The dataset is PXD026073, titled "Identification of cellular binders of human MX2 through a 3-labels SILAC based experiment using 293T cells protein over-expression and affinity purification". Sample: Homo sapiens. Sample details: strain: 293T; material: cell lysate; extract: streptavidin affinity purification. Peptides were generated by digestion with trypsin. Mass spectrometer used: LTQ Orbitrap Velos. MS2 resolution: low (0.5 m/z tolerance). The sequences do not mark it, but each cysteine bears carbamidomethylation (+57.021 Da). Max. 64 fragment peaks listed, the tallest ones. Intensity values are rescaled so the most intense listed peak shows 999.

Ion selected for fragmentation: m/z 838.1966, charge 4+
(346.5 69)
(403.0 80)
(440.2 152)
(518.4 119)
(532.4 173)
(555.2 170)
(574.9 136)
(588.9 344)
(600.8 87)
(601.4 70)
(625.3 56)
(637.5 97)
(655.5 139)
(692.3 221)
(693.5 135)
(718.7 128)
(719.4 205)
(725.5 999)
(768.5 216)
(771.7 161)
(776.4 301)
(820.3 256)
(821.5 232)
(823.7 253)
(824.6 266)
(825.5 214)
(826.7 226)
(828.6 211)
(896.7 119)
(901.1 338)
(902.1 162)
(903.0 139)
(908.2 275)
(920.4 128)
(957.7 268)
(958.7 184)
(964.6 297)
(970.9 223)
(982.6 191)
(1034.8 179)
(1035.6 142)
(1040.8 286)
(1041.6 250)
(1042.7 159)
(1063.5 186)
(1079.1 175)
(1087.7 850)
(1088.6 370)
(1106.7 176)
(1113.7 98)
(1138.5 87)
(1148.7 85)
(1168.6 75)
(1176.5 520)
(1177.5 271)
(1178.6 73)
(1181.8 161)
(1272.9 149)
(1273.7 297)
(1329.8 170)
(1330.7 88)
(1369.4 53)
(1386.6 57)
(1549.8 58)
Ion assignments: y4 440.2; y5 555.2; y6 692.3; y6(2+) 346.5; y8 920.4; y10 1138.5; y14(2+) 768.5; y16(2+) 901.1; y16(3+) 601.4; y17(2+) 982.6; y17(3+) 655.5; y19(2+) 1087.7; y19(3+) 725.5; b8 1063.5; b8(2+) 532.4; b9 1176.5; b9(2+) 588.9; b10 1273.7; b10(2+) 637.5; b11 1386.6; b12 1549.8; b14(2+) 908.2; b15(2+) 957.7; b18(2+) 1106.7; b24(3+) 970.9; a9 1148.7; b22(2+) or y23-H2O(2+) 1329.8; b9 isotope 1177.5
Peptide: LK(+8.01)ER(+10.01)EEFLIPIYHQVAVQFADLHDTPGR(+10.01)
Est. probability: 99%
Mods: a heavy SILAC label on K2, a heavy SILAC label on R4 and a heavy SILAC label on R28
Theoretical neutral mass: 3348.7613 Da
Precursor error: -1.2 ppm
Matched intensity: 52%
Backbone bonds with an ion: 12 of 27
Source protein: Acetyl-CoA carboxylase 1 (ACACA, Q13085)
Protein positions: 2168-2195
Taxon: Homo sapiens
Observed mass: 3348.757 Da
Order not fixed by the main ion series: L1-L8, H13-Q14, A16-Q18, F19-A20, D21-L22, T25-R28